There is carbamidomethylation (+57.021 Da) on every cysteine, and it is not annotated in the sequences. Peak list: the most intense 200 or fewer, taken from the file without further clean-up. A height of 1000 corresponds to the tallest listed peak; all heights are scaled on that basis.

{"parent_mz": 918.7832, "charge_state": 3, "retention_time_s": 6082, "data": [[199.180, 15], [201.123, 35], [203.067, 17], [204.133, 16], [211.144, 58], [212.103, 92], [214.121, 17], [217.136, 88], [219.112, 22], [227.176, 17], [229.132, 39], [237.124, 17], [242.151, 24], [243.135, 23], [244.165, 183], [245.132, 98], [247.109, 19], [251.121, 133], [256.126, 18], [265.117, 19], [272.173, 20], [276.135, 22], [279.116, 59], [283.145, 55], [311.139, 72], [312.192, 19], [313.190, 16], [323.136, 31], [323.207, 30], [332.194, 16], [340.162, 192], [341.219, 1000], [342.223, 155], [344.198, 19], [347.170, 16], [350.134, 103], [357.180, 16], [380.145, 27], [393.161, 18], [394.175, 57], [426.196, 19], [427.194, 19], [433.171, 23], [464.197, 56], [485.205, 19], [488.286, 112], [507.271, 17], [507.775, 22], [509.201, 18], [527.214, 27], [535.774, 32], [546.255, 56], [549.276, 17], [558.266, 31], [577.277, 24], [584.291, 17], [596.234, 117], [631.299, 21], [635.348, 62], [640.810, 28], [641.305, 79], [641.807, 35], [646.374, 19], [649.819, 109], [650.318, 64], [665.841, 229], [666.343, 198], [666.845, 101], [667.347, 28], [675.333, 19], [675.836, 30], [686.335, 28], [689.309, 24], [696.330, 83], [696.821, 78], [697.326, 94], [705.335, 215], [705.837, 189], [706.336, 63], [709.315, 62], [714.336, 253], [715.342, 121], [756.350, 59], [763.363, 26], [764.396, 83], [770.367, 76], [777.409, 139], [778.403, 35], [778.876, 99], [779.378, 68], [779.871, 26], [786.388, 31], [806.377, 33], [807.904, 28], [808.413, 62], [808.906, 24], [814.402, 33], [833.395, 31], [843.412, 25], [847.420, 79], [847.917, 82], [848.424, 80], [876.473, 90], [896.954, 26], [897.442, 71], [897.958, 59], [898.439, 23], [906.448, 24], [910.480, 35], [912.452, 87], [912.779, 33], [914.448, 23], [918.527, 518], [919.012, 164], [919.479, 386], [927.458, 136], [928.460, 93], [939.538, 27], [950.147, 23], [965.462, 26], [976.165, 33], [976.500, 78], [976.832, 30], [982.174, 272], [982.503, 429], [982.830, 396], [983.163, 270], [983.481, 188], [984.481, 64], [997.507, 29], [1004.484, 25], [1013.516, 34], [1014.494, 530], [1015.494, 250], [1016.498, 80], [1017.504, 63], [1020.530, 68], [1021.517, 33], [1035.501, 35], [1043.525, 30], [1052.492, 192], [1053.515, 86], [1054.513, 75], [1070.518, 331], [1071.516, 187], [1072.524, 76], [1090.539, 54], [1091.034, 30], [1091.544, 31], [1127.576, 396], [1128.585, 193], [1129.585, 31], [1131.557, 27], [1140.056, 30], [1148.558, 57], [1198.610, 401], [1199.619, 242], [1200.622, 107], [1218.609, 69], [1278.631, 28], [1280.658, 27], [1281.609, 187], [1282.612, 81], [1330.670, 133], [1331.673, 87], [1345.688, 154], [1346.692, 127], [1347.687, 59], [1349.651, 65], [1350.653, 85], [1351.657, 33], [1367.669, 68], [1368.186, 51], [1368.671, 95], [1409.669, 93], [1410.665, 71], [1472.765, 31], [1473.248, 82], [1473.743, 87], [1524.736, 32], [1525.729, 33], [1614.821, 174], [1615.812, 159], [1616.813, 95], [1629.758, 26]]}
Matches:
1. MFNALHPTASPNQFAISYEFFPPK | 99%
Mods: none
Chemical formula: C131H184N30O34S
Theoretical neutral mass: 2753.3312 Da
Precursor error: -1.2 ppm
Backbone bonds with an ion: 20 of 23
Protein match: Methylenetetrahydrofolate reductase (metF, A0ABX6ELJ8)
Observed mass: 2753.328 Da
Order taken from the database: M1-F2, P7-T8, P23-K24
Peak assignments:
341.219 y3
1014.494 y8
1198.610 y10
1127.576 y9
1070.518 b10
714.336 b6
1015.494 y8 isotope
1199.619 y10 isotope
705.335 b13 2+
1128.585 y9 isotope
340.162 PNQ internal
1052.492 b10-H2O
705.837 b13 2+ isotope
983.481 b9
1071.516 b10 isotope
1281.609 b12
244.165 y2
342.223 y3 isotope
1345.688 y11
927.458 y7
251.121 a2
1346.692 y11 isotope
715.342 b6 isotope
488.286 y4
1200.622 y10 2nd isotope
778.876 b14 2+
697.326 b6-NH3
928.460 y7 isotope
1409.669 b13
212.103 PN internal
912.452 b8
764.396 y6
696.330 b6-H2O
1282.612 b12 isotope
1016.498 y8 2nd isotope
641.305 b12 2+
696.821 b13-NH3 2+
770.367 b14-NH3 2+
1072.524 b10 2nd isotope
1410.665 b13 isotope
779.378 b14 2+ isotope
984.481 b9 isotope
1017.504 y8 3rd isotope
706.336 b13 2+ 2nd isotope
635.348 y5
279.116 b2
1347.687 y11 2nd isotope
464.197 b4
641.807 b12 2+ isotope
201.123 IS internal
814.402 b15 2+
1129.585 y9 2nd isotope
558.266 PNQFA internal
323.207 y3-H2O
380.145 SYE internal
527.214 SYEF internal
965.462 b9-H2O
577.277 b5
914.448 b17 2+
276.135 QF internal
219.112 FA internal
427.194 SPNQ internal
393.161 b3
584.291 b11 2+
357.180 PTAS internal
332.194 FAI internal
347.170 QFA internal

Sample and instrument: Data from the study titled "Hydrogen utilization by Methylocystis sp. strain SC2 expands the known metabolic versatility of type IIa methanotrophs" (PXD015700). The material is from Methylocystis hydrogenophila. Sample conditions: strain: SC2; material: cells. Cleaved with trypsin. The instrument used was Q Exactive.